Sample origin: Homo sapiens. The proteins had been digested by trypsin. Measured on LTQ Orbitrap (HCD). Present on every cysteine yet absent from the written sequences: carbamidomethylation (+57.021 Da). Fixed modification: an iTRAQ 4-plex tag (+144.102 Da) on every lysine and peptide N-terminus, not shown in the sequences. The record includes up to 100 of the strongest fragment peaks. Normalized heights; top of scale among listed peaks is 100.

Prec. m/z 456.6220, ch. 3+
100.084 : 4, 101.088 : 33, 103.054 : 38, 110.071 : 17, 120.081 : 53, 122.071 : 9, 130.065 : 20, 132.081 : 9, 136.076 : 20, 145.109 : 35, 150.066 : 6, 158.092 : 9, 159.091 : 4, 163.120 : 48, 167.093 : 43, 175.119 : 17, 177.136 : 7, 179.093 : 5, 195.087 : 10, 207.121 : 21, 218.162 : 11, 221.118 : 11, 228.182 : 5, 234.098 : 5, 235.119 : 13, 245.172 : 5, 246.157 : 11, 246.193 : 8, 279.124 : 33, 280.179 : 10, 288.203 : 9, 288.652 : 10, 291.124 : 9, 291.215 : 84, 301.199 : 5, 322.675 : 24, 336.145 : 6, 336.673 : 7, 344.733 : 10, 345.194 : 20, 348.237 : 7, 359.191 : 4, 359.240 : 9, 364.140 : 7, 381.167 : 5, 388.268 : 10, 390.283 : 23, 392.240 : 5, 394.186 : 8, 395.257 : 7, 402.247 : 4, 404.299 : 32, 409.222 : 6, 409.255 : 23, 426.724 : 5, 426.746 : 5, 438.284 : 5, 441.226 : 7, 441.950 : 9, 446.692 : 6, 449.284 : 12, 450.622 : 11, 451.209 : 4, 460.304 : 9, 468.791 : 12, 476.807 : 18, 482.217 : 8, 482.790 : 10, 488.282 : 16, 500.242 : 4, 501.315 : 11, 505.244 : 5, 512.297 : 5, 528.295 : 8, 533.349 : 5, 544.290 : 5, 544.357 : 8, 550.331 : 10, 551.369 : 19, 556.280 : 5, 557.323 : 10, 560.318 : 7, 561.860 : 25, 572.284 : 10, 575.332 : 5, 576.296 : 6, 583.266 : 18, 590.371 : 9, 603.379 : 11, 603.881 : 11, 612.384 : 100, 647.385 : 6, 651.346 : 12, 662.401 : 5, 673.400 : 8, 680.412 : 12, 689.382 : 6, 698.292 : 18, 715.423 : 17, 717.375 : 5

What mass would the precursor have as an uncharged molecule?
It is 1366.844 Da, since (m/z − 1.00728) × 3 gives that value.

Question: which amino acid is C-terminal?
Lysine [K].

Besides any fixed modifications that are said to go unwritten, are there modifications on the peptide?
Modifications to report: none.

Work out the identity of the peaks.
291.22: y1+
404.30: y2+
551.37: y3+
680.41: y4+
476.81: y5++
533.35: y6++
561.86: y7++
246.16: b1+
344.73: b4++
409.26: b5++
482.79: b6++
662.40: y4-H2O+
218.16: a1+
388.27: a3+
450.62: precursor-H2O+++
120.08: immonium F
145.11: tag ion

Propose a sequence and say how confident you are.
TGLKEFLK (confident, 99%)

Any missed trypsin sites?
1, namely after K4.

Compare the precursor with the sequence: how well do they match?
The theoretical m/z is 456.6256, which gives an error of -7.9 ppm.

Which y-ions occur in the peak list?
y1, y2, y3, y4, y5, y6 and y7.

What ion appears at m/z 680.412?
m/z: 680.412 | Ion: y4+ | Description: the last 4 residues (EFLK), charge 1+